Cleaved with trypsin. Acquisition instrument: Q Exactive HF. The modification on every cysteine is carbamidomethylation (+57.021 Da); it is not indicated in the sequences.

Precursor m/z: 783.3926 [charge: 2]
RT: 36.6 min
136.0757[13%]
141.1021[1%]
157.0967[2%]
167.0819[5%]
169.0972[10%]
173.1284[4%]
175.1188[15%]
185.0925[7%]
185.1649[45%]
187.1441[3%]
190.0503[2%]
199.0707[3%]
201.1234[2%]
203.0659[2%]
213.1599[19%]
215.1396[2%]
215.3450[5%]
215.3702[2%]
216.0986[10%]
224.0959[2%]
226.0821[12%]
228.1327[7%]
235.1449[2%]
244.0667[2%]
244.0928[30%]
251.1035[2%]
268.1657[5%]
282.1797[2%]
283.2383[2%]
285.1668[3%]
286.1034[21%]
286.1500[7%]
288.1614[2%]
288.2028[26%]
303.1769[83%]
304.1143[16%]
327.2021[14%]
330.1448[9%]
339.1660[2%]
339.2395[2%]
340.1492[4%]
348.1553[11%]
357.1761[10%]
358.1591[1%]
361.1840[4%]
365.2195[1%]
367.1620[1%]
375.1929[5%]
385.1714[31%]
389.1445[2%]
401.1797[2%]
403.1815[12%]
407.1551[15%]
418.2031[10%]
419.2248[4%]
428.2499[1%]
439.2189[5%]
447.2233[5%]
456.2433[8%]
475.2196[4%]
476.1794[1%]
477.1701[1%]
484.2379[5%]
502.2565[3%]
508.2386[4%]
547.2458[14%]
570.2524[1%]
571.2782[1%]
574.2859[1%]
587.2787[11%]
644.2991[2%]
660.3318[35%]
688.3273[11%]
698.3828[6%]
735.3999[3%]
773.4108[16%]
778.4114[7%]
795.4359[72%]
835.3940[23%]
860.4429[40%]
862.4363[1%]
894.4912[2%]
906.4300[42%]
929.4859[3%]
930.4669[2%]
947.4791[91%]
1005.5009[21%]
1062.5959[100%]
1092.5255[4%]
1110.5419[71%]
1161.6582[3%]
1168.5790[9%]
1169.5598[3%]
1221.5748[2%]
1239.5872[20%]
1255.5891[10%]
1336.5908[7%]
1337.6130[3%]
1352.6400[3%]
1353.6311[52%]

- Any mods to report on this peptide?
  No, none.

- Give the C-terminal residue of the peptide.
  Arginine, R.

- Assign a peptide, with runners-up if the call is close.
  1. VINEYSSILEDQR	99%

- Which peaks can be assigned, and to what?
  136.0757: Imm-Y
173.1284: int. SI-CO
175.1188: y1
185.1649: a2
201.1234: int. SI
213.1599: b2
216.0986: int. NE-CO
226.0821: int. NE-H2O
228.1327: int. IN
244.0928: int. NE
251.1035: int. YS
285.1668: y2-H2O
286.1500: y2-NH3
303.1769: y2
327.2021: b3
339.1660: int. INE-H2O
340.1492: int. LED-H2O
357.1761: int. INE
358.1591: int. LED
389.1445: int. NEY-H2O
401.1797: y3-NH3
407.1551: int. NEY
418.2031: y3
428.2499: a4
439.2189: b4-NH3
456.2433: b4
547.2458: y4
660.3318: y5
688.3273: b6-H2O
773.4108: y6
860.4429: y7
947.4791: y8
1092.5255: y9-H2O
1110.5419: y9
1221.5748: y10-H2O
1239.5872: y10
1336.5908: y11-NH3
1353.6311: y11

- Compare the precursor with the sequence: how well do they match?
  That is an error of -1.7 ppm, since the calculated m/z is 783.3939.

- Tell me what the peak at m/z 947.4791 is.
  At m/z 947.4791: y8, corresponding to the last 8 residues (SSILEDQR), charge 1+.